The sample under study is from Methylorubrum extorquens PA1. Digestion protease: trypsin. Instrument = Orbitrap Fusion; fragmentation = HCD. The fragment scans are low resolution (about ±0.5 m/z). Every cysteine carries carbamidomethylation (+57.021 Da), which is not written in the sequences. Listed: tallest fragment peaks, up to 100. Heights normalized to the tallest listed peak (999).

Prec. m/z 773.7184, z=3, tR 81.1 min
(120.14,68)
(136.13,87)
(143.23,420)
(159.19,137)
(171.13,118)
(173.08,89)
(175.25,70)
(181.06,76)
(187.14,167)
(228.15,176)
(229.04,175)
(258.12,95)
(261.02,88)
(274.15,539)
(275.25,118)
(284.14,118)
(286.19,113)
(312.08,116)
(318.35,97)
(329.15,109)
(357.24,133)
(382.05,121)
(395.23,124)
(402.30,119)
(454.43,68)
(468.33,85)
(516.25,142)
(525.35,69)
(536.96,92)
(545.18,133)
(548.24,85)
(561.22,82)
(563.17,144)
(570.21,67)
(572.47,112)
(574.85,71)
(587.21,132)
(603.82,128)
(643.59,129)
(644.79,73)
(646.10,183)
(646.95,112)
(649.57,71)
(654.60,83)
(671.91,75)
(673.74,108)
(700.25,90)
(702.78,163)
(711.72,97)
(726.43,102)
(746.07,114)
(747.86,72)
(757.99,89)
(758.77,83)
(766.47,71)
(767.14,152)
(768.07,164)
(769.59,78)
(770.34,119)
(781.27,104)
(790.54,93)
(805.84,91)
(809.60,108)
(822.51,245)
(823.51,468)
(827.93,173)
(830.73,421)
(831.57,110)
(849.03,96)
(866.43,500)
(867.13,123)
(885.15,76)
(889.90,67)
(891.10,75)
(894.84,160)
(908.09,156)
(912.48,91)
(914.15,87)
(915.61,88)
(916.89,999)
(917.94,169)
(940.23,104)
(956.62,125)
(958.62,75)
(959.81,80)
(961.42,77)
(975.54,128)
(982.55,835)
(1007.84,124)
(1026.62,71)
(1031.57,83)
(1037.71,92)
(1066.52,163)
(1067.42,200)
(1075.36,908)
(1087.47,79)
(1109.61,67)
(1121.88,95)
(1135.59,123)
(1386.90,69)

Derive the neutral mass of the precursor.
A neutral mass of 2318.133 Da follows from (m/z − 1.00728) × 3.

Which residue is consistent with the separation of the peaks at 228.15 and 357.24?
A gap of 129.09 fits glutamate (E), residue mass 129.04.

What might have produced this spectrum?
GLGEMTAQQLWETTLDRDVR
Confidence in the match: very high, 99%
Next best: none

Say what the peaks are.
a2 143.23 | immonium W 159.19 | b2 171.13 | y1 175.25 | b3 228.15 | y2 274.15 | b4 357.24 | y4 545.18 | y10^2 646.10 | y11^2 702.78 | y12^2 766.47 | precursor-H2O^3 768.07 | b8-H2O 770.34 | y13^2 or b15^2 830.73 | y14^2 866.43 | y15^2 916.89 | y8-NH3 958.62 | y8 975.54 | y18^2 1075.36 | y9-NH3 1087.47